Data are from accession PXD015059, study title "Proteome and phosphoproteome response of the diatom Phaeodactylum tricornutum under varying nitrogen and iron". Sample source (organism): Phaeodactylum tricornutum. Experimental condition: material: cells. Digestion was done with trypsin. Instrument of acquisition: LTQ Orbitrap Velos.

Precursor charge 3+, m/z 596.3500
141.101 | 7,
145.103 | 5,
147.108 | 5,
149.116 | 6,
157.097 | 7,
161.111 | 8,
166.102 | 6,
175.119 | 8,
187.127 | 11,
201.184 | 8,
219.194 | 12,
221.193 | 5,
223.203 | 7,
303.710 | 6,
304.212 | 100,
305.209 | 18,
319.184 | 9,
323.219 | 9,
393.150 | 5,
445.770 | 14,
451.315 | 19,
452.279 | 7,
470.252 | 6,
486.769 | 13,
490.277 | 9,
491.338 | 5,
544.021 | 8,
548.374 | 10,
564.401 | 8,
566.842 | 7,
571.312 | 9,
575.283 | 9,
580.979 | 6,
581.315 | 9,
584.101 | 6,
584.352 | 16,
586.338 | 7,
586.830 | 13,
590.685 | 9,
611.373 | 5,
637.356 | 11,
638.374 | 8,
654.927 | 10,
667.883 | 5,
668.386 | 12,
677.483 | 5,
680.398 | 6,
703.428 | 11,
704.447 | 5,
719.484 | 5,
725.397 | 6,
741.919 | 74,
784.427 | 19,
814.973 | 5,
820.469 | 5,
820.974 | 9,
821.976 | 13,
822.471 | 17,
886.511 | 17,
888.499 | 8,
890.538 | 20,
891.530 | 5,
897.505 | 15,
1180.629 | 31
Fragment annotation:
175.119	y(1) +R
304.212	y(2)(2+) +K(+304.21)
890.538	y(5) +PAD
445.770	y(5)(2+)
611.373	y(8)(2+) +AFL
668.386	y(9)(2+) +N
452.279	b(1) +(+304.21)-F
637.356	b(3) +NA
784.427	b(4) +F
897.505	b(5) +L
1180.629	b(8) +PAD
566.842	y(7)-H2O(2+)
305.209	cleaved tag
Call: (+304.21)-FNAFLPADK(+304.21)R [98%]
Cleavages seen: 7 of 9
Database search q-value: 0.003
Measured neutral mass: 1786.028 Da